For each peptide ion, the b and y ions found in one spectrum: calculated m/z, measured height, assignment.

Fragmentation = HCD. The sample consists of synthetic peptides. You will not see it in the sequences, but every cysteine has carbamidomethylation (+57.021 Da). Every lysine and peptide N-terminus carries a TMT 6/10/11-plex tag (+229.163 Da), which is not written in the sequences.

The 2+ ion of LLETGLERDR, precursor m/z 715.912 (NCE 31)
175.12, int 100 [y1]
290.15, int 5 [y2]
343.25, int 16 [b1]
446.25, int 5 [y3]
456.34, int 11 [b2]
585.38, int 19 [b3]
628.86, int 81 [b9^2+]
743.45, int 3 [b5]
745.40, int 3 [y6]
846.44, int 8 [y7]
856.53, int 5 [b6]
975.49, int 3 [y8]
985.58, int 14 [b7]
1088.57, int 5 [y9]
1141.68, int 5 [b8]
1256.70, int 84 [b9]

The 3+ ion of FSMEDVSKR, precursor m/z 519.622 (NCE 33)
175.12, int 8 [y1]
310.21, int 2 [y3^2+]
359.74, int 100 [y4^2+]
377.24, int 2 [b1]
417.26, int 10 [y5^2+]
464.27, int 2 [b2]
590.81, int 3 [y8^2+]
595.31, int 3 [b3]
691.87, int 4 [b8^2+]
724.35, int 3 [b4]
839.38, int 19 [b5]

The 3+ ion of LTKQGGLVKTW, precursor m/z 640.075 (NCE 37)
205.10, int 5 [y1]
306.14, int 8 [y2]
343.25, int 39 [b1]
401.28, int 19 [b3^2+]
444.30, int 18 [b2]
465.31, int 27 [b4^2+]
493.82, int 17 [b5^2+]
522.33, int 45 [b6^2+]
578.88, int 71 [b7^2+]
628.41, int 54 [b8^2+]
663.40, int 63 [y3]
737.96, int 28 [y9^2+]
762.47, int 34 [y4]
788.48, int 100 [y10^2+]
801.56, int 5 [b3]
807.04, int 4 [b9^2+]
875.56, int 12 [y5]
929.62, int 6 [b4]
932.58, int 27 [y6]
986.64, int 5 [b5]
989.60, int 59 [y7]
1043.66, int 15 [b6]
1117.66, int 27 [y8]
1156.75, int 24 [b7]
1255.81, int 19 [b8]